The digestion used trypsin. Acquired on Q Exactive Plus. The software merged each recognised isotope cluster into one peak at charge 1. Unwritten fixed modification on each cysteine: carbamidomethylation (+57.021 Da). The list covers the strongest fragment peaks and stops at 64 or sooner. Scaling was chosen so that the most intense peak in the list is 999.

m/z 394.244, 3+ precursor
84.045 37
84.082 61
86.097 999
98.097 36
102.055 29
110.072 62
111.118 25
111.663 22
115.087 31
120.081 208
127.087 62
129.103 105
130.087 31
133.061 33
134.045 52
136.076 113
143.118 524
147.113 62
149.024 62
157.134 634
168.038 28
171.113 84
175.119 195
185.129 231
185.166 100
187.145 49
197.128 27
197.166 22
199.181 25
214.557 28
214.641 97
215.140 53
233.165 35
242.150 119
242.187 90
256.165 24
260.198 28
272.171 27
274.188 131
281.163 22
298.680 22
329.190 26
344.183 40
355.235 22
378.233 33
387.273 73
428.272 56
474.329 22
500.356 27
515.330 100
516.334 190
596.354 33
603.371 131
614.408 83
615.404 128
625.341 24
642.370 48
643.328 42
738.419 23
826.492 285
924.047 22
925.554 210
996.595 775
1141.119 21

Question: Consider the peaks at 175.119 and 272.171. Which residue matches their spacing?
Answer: Difference 97.052, in line with proline (P) (residue mass 97.053).

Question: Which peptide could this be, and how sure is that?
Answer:
- ALAVAIVDRPR 99%

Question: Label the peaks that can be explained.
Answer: y1 at 175.12; y2 at 272.17; y3 at 428.27; y3 2+ at 214.64; y5 at 642.37; y6 2+ at 378.23; y7 at 826.49; y8 at 925.55; y9 at 996.60; b2 at 185.13; b3 at 256.17; b4 at 355.24; y5-NH3 at 625.34; y6-NH3 at 738.42; a2 at 157.13; internal AV-CO at 143.12; internal AV at 171.11; internal AVA at 242.15; immonium L/I at 86.10

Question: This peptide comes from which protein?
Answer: HTH-type transcriptional regulator NfxB (nfxB, P32265), residues 13 to 23.